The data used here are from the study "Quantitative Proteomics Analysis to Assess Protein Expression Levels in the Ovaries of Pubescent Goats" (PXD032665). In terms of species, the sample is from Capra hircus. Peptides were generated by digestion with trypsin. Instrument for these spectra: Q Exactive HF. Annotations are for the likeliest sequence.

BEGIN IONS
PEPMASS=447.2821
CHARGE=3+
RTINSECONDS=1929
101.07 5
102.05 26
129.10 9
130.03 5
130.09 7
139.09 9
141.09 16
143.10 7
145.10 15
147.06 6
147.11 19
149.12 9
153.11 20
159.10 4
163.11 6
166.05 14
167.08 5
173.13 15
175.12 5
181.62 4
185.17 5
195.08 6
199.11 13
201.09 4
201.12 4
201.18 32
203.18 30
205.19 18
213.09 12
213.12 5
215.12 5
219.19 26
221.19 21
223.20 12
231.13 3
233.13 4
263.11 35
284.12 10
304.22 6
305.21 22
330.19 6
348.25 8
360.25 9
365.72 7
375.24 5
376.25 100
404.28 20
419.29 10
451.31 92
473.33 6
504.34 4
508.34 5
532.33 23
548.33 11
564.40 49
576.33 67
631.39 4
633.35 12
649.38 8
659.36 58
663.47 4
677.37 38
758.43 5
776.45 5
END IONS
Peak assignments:
y_1	451.31
y_2	564.40
y_3	663.47
b_1	376.25
b_3	576.33
b_4	677.37
b_5	776.45
b_4-H2O	659.36
b_5-H2O	758.43
a_1	348.25
a_2	419.29
a_3	548.33
a_4	649.38
int. TV-CO	173.13
int. AE	201.09
int. TV	201.12
immonium E	102.05
whole tag	305.21
Likeliest peptide: [+304.2054]-AAETVLK[+304.2054], 95%
Calculated mass: 1338.8332 Da
Error: -6.5 ppm
Matched intensity: 51%
Bonds covered: 5 of 6
Species: Capra hircus
Order not shown by the fragments: A2-E3